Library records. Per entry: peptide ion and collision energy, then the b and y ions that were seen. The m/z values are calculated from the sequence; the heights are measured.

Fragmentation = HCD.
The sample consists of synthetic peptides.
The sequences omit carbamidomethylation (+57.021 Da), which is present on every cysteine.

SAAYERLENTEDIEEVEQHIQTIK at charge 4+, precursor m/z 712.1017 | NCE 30
147.113 / 23 <y1>
159.076 / 100 <b2>
230.114 / 28 <b3>
260.197 / 11 <y2>
361.245 / 16 <y3>
489.303 / 17 <y4>
498.777 / 4 <y8^2>
517.749 / 3 <b9^2>
548.311 / 20 <y9^2>
568.273 / 3 <b10^2>
602.387 / 13 <y5>
612.833 / 20 <y10^2>
677.354 / 20 <y11^2>
733.896 / 17 <y12^2>
739.446 / 20 <y6>
775.396 / 5 <y19^3>
791.405 / 40 <b7>
818.410 / 25 <y20^3>
855.931 / 16 <y14^2>
867.505 / 16 <y7>
872.764 / 57 <y21^3>
896.443 / 99 <y22^3>
906.455 / 5 <y15^2>
920.122 / 4 <y23^3>
920.447 / 21 <b8>
925.426 / 5 <b16^2>
996.547 / 35 <y8>
1034.490 / 11 <b9>
1095.616 / 16 <y9>
1224.658 / 15 <y10>
1353.701 / 9 <y11>

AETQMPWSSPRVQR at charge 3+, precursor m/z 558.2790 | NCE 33
175.119 / 5 <y1>
201.087 / 17 <b2>
302.135 / 2 <b3>
371.720 / 2 <y6^2>
415.236 / 3 <y7^2>
430.193 / 1 <b4>
508.275 / 5 <y8^2>
556.802 / 100 <y9^2>
558.347 / 7 <y4>
622.322 / 43 <y10^2>
686.351 / 15 <y11^2>
736.875 / 33 <y12^2>
801.396 / 2 <y13^2>

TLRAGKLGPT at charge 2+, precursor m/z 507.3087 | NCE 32
120.066 / 36 <y1>
215.139 / 7 <b2>
217.118 / 100 <y2>
274.140 / 36 <y3>
371.240 / 12 <b3>
387.224 / 6 <y4>
399.253 / 7 <b8^2>
400.243 / 4 <y8^2>
447.780 / 17 <b9^2>
456.785 / 63 <y9^2>
499.299 / 7 <b5>
572.340 / 6 <y6>
627.394 / 44 <b6>
643.377 / 13 <y7>
740.478 / 60 <b7>
797.499 / 85 <b8>
799.478 / 9 <y8>

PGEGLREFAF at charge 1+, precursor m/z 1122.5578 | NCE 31
284.124 / 8 <b3>
341.146 / 14 <b4>
454.230 / 8 <b5>
610.331 / 33 <b6>
669.336 / 10 <y5>
739.373 / 19 <b7>
839.441 / 100 <y7>
886.442 / 12 <b8>
957.479 / 24 <b9>
968.484 / 7 <y8>

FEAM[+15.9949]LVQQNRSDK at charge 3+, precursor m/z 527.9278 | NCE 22
277.118 / 25 <b2>
348.155 / 2 <b3>
438.220 / 2 <y7^2>
487.754 / 4 <y8^2>
544.296 / 6 <y9^2>
617.814 / 11 <y10^2>
653.333 / 100 <y11^2>
717.854 / 19 <y12^2>

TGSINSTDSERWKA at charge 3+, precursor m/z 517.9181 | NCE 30
159.076 / 34 <b2>
218.150 / 6 <y2>
246.108 / 23 <b3>
388.706 / 9 <y6^2>
404.229 / 3 <y3>
446.220 / 4 <y7^2>
473.235 / 2 <b5>
496.743 / 14 <y8^2>
540.259 / 33 <y9^2>
560.330 / 5 <y4>
597.281 / 100 <y10^2>
653.823 / 33 <y11^2>
697.339 / 56 <y12^2>
725.850 / 54 <y13^2>
776.405 / 13 <y6>
891.432 / 14 <y7>
992.480 / 10 <y8>
1079.512 / 8 <y9>
1193.555 / 7 <y10>